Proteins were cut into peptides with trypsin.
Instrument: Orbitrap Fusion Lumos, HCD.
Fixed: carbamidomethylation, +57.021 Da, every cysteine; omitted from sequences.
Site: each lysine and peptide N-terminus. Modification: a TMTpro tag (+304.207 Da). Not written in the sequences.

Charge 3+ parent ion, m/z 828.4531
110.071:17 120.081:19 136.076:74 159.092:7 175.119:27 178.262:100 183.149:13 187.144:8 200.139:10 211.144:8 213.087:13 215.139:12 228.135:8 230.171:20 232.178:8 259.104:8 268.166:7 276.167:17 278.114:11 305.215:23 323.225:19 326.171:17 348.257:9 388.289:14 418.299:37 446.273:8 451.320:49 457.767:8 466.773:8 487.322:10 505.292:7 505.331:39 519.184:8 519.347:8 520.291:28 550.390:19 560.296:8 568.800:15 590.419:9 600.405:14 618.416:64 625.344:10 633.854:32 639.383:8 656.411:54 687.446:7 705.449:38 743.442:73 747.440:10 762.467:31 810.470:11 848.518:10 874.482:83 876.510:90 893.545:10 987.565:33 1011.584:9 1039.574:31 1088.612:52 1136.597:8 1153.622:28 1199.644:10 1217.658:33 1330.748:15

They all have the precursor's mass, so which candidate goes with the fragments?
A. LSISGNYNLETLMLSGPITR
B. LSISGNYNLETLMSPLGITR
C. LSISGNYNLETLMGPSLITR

(B)

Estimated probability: 0.99
Peak identities:
136.076	imm. Y
175.119	y1
183.149	PL-CO internal
187.144	TL-CO internal
200.139	NL-CO internal
211.144	PL internal
215.139	TL internal
228.135	NL internal
259.104	SGN internal
268.166	PLG internal
276.167	y2
278.114	NY internal
305.215	whole tag
418.299	b1
446.273	y4
487.322	b2-H2O
505.331	b2
590.419	a3
600.405	b3-H2O
618.416	b3
639.383	y6-NH3
656.411	y6
705.449	b4
743.442	y7
762.467	b5
848.518	a6
874.482	y8
876.510	b6
987.565	y9
1011.584	a7
1039.574	b7
1088.612	y10
1136.597	b8-NH3
1153.622	b8
1199.644	y11-H2O
1217.658	y11
1330.748	y12